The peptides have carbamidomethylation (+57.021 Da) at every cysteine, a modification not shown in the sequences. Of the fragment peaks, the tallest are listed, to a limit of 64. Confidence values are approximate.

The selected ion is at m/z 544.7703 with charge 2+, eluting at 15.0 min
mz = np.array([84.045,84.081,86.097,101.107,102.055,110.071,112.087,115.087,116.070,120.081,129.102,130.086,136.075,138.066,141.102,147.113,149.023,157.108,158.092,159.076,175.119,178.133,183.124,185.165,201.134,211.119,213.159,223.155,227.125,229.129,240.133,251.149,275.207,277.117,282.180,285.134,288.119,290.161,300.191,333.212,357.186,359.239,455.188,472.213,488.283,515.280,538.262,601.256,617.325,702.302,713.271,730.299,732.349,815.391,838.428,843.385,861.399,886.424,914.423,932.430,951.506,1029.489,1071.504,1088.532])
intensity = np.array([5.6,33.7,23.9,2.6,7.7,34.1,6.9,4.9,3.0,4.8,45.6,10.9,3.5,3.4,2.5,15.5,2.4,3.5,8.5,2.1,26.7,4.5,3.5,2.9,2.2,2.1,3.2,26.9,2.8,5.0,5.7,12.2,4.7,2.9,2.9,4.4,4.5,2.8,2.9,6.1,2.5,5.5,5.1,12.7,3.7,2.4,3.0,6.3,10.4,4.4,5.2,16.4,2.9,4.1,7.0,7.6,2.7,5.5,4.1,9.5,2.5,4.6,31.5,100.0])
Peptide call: RAEDEELAR, very strong, 99%
Theoretical neutral mass: 1087.5258 Da; Mass error: +0.2 ppm; Matched intensity: 49%; Backbone bonds with an ion: 8 of 8; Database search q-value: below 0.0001; Precursor neutral mass: 1087.526 Da; Order taken from the database: none
Fragment ions: [(175.119, "y(1)+"), (359.239, "y(3)+"), (488.283, "y(4)+"), (617.325, "y(5)+"), (732.349, "y(6)+"), (861.399, "y(7)+"), (932.430, "y(8)+"), (357.186, "b(3)+"), (472.213, "b(4)+"), (601.256, "b(5)+"), (730.299, "b(6)+"), (843.385, "b(7)+"), (914.423, "b(8)+"), (157.108, "y(1)-H2O+"), (158.092, "y(1)-NH3+"), (229.129, "y(2)-NH3+"), (211.119, "b(2)-NH3+"), (455.188, "b(4)-NH3+"), (713.271, "b(6)-NH3+"), (702.302, "a(6)+"), (815.391, "a(7)+"), (886.424, "a(8)+"), (1088.532, "p+"), (84.045, "immonium E-H2O"), (86.097, "immonium L/I"), (102.055, "immonium E"), (112.087, "immonium R-NH3")]

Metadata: Species sampled: Schistosoma mansoni. Experimental condition: material: male head; time: adult, 45 days after mouse infection; sex: male. Proteolysis: trypsin.